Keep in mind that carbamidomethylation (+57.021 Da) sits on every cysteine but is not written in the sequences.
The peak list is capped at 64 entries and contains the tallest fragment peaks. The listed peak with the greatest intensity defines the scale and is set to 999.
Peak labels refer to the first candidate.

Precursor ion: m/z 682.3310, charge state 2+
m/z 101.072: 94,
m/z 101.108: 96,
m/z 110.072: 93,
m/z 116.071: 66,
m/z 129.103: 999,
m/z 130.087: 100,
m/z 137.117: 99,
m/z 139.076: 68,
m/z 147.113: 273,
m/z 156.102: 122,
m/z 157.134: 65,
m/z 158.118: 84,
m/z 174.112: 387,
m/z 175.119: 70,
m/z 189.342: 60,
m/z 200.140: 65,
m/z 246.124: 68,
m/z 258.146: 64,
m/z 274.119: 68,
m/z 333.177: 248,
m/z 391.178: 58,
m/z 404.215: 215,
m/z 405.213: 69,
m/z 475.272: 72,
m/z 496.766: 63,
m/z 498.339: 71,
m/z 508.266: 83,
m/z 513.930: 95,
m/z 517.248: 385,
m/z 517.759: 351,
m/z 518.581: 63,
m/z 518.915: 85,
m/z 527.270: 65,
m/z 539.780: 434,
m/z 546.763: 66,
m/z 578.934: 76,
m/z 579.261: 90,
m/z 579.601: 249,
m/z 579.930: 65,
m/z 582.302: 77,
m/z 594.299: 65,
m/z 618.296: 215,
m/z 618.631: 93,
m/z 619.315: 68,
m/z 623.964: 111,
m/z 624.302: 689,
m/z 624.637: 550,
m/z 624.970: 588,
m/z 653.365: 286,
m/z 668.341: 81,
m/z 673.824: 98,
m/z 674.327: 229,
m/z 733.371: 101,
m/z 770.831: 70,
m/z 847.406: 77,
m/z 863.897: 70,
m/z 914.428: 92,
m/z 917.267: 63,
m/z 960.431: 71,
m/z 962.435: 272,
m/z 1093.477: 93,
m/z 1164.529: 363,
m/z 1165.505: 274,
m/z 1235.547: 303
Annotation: 147.113 y1+ +K, 333.177 y3+ +GE, 404.215 y4+ +A, 733.371 y7+ +SEI, 847.406 y8+ +N, 962.435 y9+ +D, 1093.477 y10+ +M, 1164.529 y11+ +A, 1235.547 y12+ +A, 200.140 b2+ +KA, 517.248 b5+ +AMD, 960.431 b9+, 129.103 y1-H2O+, 130.087 y1-NH3+, 258.146 y2-H2O+, 101.108 a1+, 673.824 prec-NH3++, 274.119 internal AAM
ID: KAAMDNSEIAGEK
Chance of being right: 99%
PTMs: none
Formula: C55H94N16O22S
Precursor error: +1.8 ppm
Species: Homo sapiens
Measured neutral mass: 1362.647 Da

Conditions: Derived from Homo sapiens. Conditions of this sample: material: cultured cells; method: SILAC triplex (light, medium, heavy), Q Exactive HCD DDA; mixed cell types: embryonic stem cells, embryonic stem cell-derived MSC, bone marrow-derived MSC; extract: chromatin-bound protein fraction; fraction: 2. MS2 fragmentation method: HCD.